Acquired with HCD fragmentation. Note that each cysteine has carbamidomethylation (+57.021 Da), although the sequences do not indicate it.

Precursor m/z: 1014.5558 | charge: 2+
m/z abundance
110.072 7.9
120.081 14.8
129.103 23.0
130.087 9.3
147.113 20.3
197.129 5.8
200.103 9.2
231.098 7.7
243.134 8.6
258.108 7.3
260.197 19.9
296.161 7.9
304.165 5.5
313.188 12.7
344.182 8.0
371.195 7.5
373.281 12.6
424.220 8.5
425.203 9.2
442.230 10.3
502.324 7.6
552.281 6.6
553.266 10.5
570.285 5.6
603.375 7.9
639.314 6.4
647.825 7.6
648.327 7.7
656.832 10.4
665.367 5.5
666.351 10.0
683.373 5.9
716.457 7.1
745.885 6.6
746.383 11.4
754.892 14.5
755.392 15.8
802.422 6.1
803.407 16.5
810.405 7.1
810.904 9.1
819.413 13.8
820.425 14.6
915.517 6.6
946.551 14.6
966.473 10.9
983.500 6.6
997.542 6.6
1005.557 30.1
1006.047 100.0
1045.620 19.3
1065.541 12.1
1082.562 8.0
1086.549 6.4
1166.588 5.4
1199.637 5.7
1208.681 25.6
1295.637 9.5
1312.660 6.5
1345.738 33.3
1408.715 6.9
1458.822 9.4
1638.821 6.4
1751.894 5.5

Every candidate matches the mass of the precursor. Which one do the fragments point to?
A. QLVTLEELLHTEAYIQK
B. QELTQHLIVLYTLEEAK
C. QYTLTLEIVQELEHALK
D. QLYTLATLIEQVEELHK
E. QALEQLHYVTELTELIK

Choose E, QALEQLHYVTELTELIK.

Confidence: very high
What each peak is:
147.113 → y1
260.197 → y2
373.281 → y3
502.324 → y4
603.375 → y5
716.457 → y6
946.551 → y8
1045.620 → y9
1208.681 → y10
1345.738 → y11
1458.822 → y12
200.103 → b2
313.188 → b3
442.230 → b4
570.285 → b5
683.373 → b6
820.425 → b7
983.500 → b8
1082.562 → b9
1312.660 → b11
656.832 → b11²⁺
129.103 → y1-H2O
130.087 → y1-NH3
296.161 → b3-NH3
424.220 → b4-H2O
425.203 → b4-NH3
552.281 → b5-H2O
553.266 → b5-NH3
665.367 → b6-H2O
666.351 → b6-NH3
802.422 → b7-H2O
803.407 → b7-NH3
966.473 → b8-NH3
1065.541 → b9-NH3
1166.588 → b10-NH3
1295.637 → b11-NH3
647.825 → b11-H2O²⁺
1408.715 → b12-NH3
754.892 → b13-H2O²⁺
819.413 → b14-H2O²⁺
1751.894 → b15-NH3
1005.557 → parent-H2O²⁺
1006.047 → parent-NH3²⁺
231.098 → internal TE
243.134 → internal LE
258.108 → internal EQ
344.182 → internal TEL
371.195 → internal LEQ
110.072 → immonium H
648.327 → b11-H2O²⁺ 13C
755.392 → b13-H2O²⁺ 13C